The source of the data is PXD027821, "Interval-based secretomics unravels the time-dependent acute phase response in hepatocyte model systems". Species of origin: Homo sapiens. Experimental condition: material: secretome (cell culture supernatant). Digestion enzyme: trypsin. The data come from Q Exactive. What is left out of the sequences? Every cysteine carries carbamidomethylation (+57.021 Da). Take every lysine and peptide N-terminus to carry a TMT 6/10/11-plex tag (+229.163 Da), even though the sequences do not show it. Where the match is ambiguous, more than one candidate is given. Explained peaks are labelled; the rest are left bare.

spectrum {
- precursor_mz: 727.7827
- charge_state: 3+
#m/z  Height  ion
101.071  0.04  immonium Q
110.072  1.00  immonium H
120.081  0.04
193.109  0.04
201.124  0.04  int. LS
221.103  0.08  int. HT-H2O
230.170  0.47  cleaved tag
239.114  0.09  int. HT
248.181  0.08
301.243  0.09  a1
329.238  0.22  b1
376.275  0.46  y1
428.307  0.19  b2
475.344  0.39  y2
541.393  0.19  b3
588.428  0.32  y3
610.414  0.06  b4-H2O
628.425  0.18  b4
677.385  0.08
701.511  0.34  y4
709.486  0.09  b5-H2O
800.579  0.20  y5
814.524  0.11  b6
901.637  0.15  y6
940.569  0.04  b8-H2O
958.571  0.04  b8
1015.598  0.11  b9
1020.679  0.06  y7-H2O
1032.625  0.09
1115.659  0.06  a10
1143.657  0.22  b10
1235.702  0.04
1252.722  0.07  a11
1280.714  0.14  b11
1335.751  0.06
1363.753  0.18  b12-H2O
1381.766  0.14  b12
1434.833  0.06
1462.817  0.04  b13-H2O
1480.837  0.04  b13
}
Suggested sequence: VVLSVSSGGQHTVLLVK (0.99)
Modified residues: only the fixed ones
Calculated monoisotopic mass: 2180.3298 Da
Matched intensity: 92%
From protein: Regulator of chromosome condensation (RCC1, P18754)